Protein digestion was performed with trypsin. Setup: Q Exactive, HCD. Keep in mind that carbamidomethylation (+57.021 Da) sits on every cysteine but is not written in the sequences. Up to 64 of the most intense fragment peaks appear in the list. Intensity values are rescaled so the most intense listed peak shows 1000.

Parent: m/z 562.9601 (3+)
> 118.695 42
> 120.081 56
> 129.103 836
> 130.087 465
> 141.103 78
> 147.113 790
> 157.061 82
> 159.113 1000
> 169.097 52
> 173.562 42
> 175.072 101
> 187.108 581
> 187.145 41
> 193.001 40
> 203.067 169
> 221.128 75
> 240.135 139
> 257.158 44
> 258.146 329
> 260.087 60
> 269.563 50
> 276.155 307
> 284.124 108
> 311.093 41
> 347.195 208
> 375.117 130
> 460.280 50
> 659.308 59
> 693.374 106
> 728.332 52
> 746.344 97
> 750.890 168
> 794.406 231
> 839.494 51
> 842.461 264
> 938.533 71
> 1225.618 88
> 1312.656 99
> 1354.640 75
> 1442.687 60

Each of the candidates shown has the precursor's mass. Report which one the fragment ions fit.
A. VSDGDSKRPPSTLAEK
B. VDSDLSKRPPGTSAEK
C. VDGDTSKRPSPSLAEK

Option A: VSDGDSKRPPSTLAEK.

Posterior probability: 99%
Fragment matches: 159.11 (a2), 129.10 (y1-H2O), 147.11 (y1), 187.11 (b2), 130.09 (y1-NH3), 258.15 (y2-H2O), 276.16 (y2), 842.46 (y8), 794.41 (y15^2+), 347.20 (y3), 203.07 (int SD), 750.89 (y14^2+), 375.12 (int SDGD), 284.12 (b3-H2O), 693.37 (y13^2+), 175.07 (int SD-CO), 260.09 (int SDG), 169.10 (b2-H2O), 460.28 (y4)